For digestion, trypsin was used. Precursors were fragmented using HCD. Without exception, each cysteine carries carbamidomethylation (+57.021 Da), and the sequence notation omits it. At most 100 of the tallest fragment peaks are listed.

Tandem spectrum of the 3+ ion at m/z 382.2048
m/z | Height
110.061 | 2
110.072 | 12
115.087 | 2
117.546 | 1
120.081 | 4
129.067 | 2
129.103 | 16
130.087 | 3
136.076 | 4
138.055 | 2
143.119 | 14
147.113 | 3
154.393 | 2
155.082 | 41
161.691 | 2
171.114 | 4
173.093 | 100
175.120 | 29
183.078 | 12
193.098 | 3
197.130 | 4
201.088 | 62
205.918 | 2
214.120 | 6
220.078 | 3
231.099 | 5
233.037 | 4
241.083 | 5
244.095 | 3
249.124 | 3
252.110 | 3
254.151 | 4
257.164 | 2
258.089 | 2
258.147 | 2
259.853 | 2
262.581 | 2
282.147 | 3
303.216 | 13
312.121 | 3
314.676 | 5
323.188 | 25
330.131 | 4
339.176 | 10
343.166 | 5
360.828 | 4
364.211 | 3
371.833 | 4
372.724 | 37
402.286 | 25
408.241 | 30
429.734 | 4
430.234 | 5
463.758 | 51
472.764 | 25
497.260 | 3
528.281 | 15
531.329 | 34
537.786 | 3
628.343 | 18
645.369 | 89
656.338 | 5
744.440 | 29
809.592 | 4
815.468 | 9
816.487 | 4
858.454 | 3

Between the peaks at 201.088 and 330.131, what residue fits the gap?
The distance between the peaks is 129.043, which fits the residue mass of glutamate (E), 129.043.

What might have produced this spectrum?
1. AEEAVNEVKR	99%

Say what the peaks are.
143.119 [int AV-28], 171.114 [int AV], 173.093 [a2], 175.120 [y1], 183.078 [b2-18], 201.088 [b2], 214.120 [int VN], 244.095 [int NE], 257.164 [y4-18^2+], 303.216 [y2], 312.121 [b3-18], 314.676 [y5-17^2+], 323.188 [y5^2+], 330.131 [b3], 364.211 [y6-17^2+], 372.724 [y6^2+], 402.286 [y3], 408.241 [y7^2+], 463.758 [y8-18^2+], 472.764 [y8^2+], 528.281 [y9-18^2+], 531.329 [y4], 628.343 [y5-17], 645.369 [y5], 744.440 [y6]

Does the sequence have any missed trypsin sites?
Cleavage was missed after K9, for a total of 1.

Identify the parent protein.
Protein CBFA2T3 (CBFA2T3, O75081), residues 490 to 499; the same sequence is also encoded elsewhere (other genes: 1).

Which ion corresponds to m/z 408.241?
Peak m/z 408.241 -> y7^2+: the last 7 residues (AVNEVKR), charge 2+.

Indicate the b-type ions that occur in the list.
b2 and b3.